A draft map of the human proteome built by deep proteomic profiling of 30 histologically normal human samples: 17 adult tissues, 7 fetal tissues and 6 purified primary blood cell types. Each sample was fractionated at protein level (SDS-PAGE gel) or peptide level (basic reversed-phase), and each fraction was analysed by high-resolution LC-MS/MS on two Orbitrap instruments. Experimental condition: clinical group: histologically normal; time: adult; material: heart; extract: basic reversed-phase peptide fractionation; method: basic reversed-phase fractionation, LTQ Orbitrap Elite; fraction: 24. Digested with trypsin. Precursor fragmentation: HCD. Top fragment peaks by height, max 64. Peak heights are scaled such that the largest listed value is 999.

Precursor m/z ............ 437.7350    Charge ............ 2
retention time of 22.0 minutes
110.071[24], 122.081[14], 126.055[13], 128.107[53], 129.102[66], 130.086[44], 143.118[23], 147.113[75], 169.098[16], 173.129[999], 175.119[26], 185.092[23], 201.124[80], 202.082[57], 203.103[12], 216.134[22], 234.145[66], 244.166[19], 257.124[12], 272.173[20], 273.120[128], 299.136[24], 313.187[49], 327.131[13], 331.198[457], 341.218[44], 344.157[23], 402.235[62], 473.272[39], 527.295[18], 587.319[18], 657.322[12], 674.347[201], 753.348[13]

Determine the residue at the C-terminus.
K, that is, lysine.

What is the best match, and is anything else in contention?
SISNAAPSK
Confidence: very strong
Other candidates: none close

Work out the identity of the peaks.
129.102,y1-H2O
130.086,y1-NH3
147.113,y1
169.098,int(AP)
173.129,a2
185.092,int(PS)
201.124,b2
202.082,int(SN)
216.134,y2-H2O
234.145,y2
257.124,int(NAA)
273.120,int(SNA)
313.187,y3-H2O
331.198,y3
344.157,int(SNAA)
402.235,y4
473.272,y5
587.319,y6
657.322,y7-NH3
674.347,y7

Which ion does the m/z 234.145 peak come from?
The peak at m/z 234.145 is y2: the last 2 residues (SK), charge 1+.

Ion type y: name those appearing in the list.
y1, y2, y3, y4, y5, y6 and y7.